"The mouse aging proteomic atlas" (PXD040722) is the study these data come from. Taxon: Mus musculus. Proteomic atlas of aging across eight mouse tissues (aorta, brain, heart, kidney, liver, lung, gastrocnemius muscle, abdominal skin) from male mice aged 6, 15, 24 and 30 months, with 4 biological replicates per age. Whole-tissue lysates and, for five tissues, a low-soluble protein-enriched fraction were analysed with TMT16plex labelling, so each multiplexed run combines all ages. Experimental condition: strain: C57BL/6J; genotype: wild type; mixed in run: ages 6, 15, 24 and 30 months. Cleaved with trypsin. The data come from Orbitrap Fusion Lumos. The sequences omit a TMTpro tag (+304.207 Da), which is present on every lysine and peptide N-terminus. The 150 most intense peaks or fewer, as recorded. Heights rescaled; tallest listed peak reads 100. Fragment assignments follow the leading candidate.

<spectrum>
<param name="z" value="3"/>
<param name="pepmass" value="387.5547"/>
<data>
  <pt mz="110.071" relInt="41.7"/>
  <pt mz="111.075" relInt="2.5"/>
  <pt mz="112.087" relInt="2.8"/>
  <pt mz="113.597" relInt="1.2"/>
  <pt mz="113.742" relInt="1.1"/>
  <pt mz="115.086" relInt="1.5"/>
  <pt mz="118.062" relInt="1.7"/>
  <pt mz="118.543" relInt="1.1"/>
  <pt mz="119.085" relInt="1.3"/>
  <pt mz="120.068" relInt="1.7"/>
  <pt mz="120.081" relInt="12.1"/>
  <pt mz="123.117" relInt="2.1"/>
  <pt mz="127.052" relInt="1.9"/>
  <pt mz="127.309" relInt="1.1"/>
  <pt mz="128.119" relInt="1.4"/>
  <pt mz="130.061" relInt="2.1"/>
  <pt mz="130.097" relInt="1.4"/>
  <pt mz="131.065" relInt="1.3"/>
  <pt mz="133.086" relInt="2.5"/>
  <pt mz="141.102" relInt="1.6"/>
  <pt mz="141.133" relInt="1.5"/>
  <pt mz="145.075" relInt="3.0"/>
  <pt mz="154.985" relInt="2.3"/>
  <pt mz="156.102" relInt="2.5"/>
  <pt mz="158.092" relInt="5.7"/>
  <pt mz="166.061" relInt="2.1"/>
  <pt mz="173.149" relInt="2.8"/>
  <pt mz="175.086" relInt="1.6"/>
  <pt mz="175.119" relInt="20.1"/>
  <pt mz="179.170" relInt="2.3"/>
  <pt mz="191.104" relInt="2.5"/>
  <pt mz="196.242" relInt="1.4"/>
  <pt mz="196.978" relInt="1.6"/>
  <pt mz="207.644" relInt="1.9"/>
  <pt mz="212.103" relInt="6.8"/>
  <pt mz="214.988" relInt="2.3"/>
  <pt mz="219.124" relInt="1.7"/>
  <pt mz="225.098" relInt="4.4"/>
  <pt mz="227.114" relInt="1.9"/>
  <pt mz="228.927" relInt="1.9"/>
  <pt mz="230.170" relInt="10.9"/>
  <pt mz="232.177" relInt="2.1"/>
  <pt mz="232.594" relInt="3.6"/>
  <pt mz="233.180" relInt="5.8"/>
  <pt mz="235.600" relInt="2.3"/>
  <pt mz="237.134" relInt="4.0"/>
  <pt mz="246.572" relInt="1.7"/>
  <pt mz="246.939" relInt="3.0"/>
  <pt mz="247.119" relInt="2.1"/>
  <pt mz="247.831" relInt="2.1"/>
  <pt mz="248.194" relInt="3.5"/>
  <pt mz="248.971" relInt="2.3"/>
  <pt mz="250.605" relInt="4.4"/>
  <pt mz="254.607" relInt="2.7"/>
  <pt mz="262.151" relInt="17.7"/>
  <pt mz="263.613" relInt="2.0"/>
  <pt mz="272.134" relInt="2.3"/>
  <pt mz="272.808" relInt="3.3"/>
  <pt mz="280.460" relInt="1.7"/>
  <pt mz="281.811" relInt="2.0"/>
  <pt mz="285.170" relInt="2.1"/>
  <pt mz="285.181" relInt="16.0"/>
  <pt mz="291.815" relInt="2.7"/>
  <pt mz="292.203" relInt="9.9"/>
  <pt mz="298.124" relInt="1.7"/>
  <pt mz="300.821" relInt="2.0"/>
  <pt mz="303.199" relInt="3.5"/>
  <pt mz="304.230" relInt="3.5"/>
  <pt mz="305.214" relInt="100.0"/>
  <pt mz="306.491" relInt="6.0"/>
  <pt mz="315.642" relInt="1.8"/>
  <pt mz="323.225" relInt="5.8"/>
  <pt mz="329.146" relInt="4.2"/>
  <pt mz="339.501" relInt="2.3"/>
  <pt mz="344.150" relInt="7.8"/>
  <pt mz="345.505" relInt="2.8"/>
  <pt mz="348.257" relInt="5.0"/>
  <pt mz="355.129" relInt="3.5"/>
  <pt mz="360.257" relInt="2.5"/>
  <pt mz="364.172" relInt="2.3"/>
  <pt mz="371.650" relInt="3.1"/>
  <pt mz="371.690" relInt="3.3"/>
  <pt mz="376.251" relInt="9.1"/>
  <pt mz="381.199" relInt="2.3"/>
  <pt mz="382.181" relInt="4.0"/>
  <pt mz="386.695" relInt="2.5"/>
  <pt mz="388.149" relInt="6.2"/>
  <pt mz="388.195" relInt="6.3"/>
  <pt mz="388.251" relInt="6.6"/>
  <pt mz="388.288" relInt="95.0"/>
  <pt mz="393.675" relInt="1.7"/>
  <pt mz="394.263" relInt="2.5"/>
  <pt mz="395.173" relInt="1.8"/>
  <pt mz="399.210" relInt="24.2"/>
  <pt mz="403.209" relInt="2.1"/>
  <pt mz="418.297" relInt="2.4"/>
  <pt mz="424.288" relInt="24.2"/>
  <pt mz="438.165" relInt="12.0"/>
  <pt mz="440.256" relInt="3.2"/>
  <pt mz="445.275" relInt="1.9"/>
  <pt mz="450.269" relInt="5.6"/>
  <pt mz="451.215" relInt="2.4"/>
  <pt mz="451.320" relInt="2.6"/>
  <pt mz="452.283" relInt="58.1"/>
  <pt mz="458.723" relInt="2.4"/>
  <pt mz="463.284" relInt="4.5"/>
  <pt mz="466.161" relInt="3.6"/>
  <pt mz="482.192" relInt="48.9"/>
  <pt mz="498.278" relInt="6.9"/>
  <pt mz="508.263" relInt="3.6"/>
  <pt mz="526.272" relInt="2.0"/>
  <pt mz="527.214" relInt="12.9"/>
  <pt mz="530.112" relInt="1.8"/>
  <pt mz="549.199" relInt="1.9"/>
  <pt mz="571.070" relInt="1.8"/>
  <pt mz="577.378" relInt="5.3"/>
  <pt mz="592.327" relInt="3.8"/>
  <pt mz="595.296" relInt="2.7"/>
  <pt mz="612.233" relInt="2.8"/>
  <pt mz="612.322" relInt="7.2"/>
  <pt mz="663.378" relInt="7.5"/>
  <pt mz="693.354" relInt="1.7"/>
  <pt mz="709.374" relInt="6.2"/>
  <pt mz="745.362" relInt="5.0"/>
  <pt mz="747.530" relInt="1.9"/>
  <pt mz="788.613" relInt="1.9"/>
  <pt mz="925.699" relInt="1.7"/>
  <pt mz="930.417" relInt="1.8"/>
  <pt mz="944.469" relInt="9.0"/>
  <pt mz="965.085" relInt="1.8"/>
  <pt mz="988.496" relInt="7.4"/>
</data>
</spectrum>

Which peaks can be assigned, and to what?
immonium H = 110.071, immonium H+i = 111.075, immonium R-NH3 = 112.087, immonium F = 120.081, y1-NH3 = 158.092, y1 = 175.119, y3-H2O^2 = 191.104, y2 = 262.151, tag ion = 305.214, y3-H2O = 381.199, y3-NH3 = 382.181, y3 = 399.210, a1 = 424.288, b1 = 452.283, y4 = 498.278, y5-NH3 = 595.296, y5 = 612.322, b3 = 663.378, y6 = 709.374

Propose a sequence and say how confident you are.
{"FPNVHSR": "99%"}

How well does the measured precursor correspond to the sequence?
Error in ppm: 0.0 (calculated m/z 387.5547).

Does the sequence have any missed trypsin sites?
No missed sites.

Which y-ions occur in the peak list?
y1, y2, y3, y4, y5 and y6.